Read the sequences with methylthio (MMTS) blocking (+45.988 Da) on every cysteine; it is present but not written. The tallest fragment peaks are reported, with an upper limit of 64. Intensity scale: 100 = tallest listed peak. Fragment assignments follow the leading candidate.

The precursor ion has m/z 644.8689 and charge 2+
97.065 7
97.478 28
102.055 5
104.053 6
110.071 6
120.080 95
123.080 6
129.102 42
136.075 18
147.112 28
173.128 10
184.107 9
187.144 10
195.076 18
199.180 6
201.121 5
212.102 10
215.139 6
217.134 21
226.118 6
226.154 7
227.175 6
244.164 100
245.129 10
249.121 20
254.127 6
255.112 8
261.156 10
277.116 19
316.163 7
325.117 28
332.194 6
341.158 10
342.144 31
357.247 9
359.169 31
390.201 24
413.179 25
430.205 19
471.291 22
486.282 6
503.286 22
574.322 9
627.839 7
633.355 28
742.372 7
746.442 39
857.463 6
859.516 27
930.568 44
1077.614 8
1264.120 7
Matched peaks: y1 = 147.112; y2 = 244.164; y3 = 357.247; y5 = 633.355; y6 = 746.442; y7 = 859.516; y8 = 930.568; b2 = 212.102; b3 = 359.169; b4 = 430.205; y1-H2O = 129.102; y2-H2O = 226.154; b2-NH3 = 195.076; b3-H2O = 341.158; b3-NH3 = 342.144; b4-NH3 = 413.179; a2 = 184.107; internal IL-CO = 199.180; internal PF-CO = 217.134; internal IL = 227.175; internal PF = 245.129; internal FE-CO = 249.121; internal LF = 261.156; internal FE = 277.116; internal PFA = 316.163; internal FAI = 332.194; internal LFE = 390.201; internal ILFE = 503.286; immonium E = 102.055; immonium F = 120.080
Possible identities:
1. NPFAILFELPK 0.99
Formula: C64H97N13O15
Share of listed intensity explained: 76%
Protein: EST/SMG-like protein 2 (ESL2, P36168)
Order not fixed by the main ion series: N1-P2, F7-E8

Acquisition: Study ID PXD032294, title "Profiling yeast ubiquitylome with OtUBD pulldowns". The sample material stems from Saccharomyces cerevisiae. Recorded for this sample: material: whole cell lysate, affinity pulldown eluate; medium: YPD; time: mid-exponential phase. The protease used was trypsin. Source instrument: Q Exactive.